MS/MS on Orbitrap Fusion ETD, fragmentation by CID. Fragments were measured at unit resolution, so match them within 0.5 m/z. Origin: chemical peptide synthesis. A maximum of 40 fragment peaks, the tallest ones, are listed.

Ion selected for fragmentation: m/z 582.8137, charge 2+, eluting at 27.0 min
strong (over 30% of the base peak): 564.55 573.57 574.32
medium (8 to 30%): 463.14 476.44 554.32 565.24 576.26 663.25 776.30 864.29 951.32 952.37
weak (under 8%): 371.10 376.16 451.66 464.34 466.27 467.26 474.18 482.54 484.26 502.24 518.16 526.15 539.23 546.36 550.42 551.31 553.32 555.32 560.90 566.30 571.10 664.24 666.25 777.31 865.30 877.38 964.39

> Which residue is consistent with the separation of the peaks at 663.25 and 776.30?
The gap comes to 113.05. The residue that fits is leucine or isoleucine (L/I), residue mass 113.08.

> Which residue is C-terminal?
Arginine [R].

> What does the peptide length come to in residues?
The peptide has 11 residues.

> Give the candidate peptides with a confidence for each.
1. LSSTLSLSSNR - 99%

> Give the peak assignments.
y(3)+ (376.16), y(4)+ (463.14), y(5)+ (576.26), y(6)+ (663.25), y(7)+ (776.30), y(8)+ (877.38), y(9)+ (964.39), y(10)++ (526.15), b(5)+ (502.24), b(4)-H2O+ (371.10), b(5)-H2O+ (484.26), parent-H2O++ (573.57), y(6)+ 13C (664.24), y(7)+ 13C (777.31)

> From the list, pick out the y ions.
y3, y4, y5, y6, y7, y8, y9 and y10.

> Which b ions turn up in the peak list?
b5.